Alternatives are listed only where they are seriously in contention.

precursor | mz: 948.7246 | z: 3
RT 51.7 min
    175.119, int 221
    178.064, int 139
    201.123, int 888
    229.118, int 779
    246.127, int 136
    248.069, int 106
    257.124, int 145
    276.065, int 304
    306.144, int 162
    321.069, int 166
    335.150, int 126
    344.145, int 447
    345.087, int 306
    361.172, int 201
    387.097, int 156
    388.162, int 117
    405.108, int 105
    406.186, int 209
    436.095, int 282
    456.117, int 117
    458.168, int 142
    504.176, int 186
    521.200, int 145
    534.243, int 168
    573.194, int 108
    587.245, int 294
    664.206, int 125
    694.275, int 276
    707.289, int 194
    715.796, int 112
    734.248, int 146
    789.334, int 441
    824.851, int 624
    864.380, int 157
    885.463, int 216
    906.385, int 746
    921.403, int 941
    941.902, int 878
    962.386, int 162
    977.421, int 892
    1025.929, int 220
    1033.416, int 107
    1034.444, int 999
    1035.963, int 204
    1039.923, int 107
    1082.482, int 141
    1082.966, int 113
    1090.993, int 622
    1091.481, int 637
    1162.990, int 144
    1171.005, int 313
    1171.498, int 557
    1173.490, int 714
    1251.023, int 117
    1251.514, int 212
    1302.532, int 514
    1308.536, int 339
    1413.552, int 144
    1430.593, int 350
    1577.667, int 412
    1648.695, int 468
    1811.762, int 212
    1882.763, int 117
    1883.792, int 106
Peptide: VEDC(cam)C(cam)LNAAYAFQEHDGGLC(cam)QAC(cam)R (99%)
Elemental formula: C115H174N36O41S4 | Calculated monoisotopic mass: 2843.1520 Da | Precursor error: -0.0 ppm | Explained intensity: 82% | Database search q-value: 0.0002 | Stretches of unproven order: V1-E2, H15-D16, G18-L19
Fragment annotation: 1034.444: y18 2+; 921.403: y8; 977.421: y17 2+; 201.123: a2; 941.902: y16 2+; 229.118: b2; 906.385: y15 2+; 1173.490: y10; 824.851: y14 2+; 1090.993: y19 2+; 1171.498: y20 2+ 13C; 1302.532: y11; 1648.695: y14; 344.145: b3; 789.334: y13 2+; 1577.667: y13; 1430.593: y12; 1308.536: y22 2+; 1171.005: y20 2+; 276.065: DC(cam) internal; 587.245: y10 2+; 436.095: DC(cam)C(cam) internal; 694.275: y5; 175.119: y1; 1025.929: y18-NH3 2+; 1811.762: y15; 406.186: y3; 707.289: y12-NH3 2+; 504.176: b4; 534.243: y4; 321.069: C(cam)C(cam) internal; 306.144: AAY internal; 864.380: y7; 387.097: EDC(cam)-H2O internal; 257.124: NAA internal; 1413.552: y12-NH3; 335.150: y2; 664.206: b5; 1251.023: y21 2+; 388.162: C(cam)LN internal; 715.796: y12 2+; 1033.416: b9; 248.069: DC(cam)-CO internal; 405.108: EDC(cam) internal

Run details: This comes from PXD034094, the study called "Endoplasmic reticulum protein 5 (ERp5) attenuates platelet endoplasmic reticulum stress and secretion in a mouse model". Sample: Mus musculus. Experimental condition: genotype: wild type; material: platelet releasate; treatment: thrombin 0.5 U/ml; time: 5 min; sex: male. Proteolysis: trypsin. Spectra were acquired by HCD fragmentation; the instrument was Q Exactive HF.